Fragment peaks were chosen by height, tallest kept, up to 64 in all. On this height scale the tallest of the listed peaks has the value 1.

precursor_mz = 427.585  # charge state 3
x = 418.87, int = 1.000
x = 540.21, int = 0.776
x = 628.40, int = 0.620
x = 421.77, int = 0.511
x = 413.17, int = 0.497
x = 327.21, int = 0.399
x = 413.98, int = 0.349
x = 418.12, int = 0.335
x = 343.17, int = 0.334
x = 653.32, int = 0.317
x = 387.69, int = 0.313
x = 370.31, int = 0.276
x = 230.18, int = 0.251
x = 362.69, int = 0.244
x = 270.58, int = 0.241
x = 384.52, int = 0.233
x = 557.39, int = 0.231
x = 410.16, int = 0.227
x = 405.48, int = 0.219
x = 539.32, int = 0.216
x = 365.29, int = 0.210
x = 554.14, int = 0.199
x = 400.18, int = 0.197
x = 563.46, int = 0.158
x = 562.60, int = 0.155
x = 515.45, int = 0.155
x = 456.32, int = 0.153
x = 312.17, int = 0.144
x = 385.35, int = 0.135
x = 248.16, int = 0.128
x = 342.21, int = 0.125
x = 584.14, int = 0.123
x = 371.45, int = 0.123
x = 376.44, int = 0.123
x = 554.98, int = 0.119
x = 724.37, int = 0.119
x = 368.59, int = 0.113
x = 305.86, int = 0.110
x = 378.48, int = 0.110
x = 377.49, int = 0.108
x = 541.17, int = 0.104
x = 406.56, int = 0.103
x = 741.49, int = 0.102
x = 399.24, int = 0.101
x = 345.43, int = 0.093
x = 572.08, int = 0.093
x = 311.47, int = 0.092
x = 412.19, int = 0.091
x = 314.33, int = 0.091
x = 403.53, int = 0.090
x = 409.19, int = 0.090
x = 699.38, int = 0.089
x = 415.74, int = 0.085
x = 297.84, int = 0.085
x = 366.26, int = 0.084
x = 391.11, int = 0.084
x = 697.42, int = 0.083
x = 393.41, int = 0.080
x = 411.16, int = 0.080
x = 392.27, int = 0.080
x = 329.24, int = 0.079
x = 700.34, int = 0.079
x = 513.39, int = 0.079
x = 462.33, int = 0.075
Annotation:
m/z 312.17: y_2
m/z 540.21: y_3
m/z 653.32: y_4
m/z 327.21: y_4(2+)
m/z 724.37: y_5
m/z 413.17: y_6(2+)
m/z 343.17: b_1
m/z 456.32: b_2
m/z 557.39: b_3
m/z 628.40: b_4
m/z 741.49: b_5
m/z 539.32: b_3-H2O
m/z 421.77: precursor-H2O(3+)
m/z 541.17: y_3 isotope
Top hit: [TMT6plex]-ILTALC[Nethylmaleimide]HR
How sure: 99%
Modifications: a TMT 6/10/11-plex tag on the N-terminus and N-ethylmaleimide on C6 | Calculated monoisotopic mass: 1279.7274 Da | Intensity explained: 36% | Protein match: Tyrosine-protein kinase BAZ1B (Baz1b, Q9Z277) | Residues: 749-756 | Precursor neutral mass: 1279.733 Da

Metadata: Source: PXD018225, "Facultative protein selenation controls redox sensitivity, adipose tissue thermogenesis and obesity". Sample organism: Mus musculus. Proteins were subjected to digestion with trypsin. MS instrument: LTQ Orbitrap Velos | fragmentation: CID. Expect fragment mass errors of up to 0.5 m/z.